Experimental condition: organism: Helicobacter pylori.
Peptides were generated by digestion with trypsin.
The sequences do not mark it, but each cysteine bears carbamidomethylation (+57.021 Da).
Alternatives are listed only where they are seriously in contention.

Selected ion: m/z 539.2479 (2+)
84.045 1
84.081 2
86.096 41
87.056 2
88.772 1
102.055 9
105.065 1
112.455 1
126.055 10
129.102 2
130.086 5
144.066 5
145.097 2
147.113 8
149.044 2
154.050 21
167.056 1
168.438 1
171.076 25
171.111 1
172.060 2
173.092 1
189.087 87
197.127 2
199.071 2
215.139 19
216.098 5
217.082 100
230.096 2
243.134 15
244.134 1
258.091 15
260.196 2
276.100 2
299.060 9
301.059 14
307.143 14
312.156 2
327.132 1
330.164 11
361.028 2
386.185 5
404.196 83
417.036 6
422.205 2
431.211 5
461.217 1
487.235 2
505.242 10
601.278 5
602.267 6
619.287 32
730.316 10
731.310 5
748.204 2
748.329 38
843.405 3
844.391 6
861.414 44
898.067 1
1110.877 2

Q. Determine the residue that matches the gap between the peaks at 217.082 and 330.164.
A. The observed gap, 113.082, agrees with the residue mass of leucine or isoleucine (L/I), 113.084.

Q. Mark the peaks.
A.
imm E-H2O 84.045
imm K-NH3 84.081
imm L/I 86.096
imm N 87.056
imm E 102.055
y1-H2O 129.102
y1-NH3 130.086
y1 147.113
a2 189.087
b2-H2O 199.071
int EL-CO 215.139
int NT 216.098
b2 217.082
int PC-CO 230.096
int EL 243.134
int PC 258.091
y2 307.143
b3-H2O 312.156
b3 330.164
y3-H2O 386.185
y3 404.196
y7-H2O(2+) 422.205
y7(2+) 431.211
y4-H2O 487.235
y4 505.242
y5-H2O 601.278
y5 619.287
y6-H2O 730.316
y6 748.329
y7-H2O 843.405
y7-NH3 844.391
y7 861.414

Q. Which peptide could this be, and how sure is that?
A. SELENTPCK
Match probability: 0.99
Next best: nothing close

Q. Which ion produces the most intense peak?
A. The peak at m/z 217.082 belongs to b2, i.e. the first 2 residues (SE), charge 1+.

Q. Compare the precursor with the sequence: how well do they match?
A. Compared with the calculated m/z (539.2477), the error amounts to +0.4 ppm.

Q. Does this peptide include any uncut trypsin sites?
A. Missed cleavages: none.

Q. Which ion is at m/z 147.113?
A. Assignment for m/z 147.113: y1, i.e. the last residue (K), charge 1+.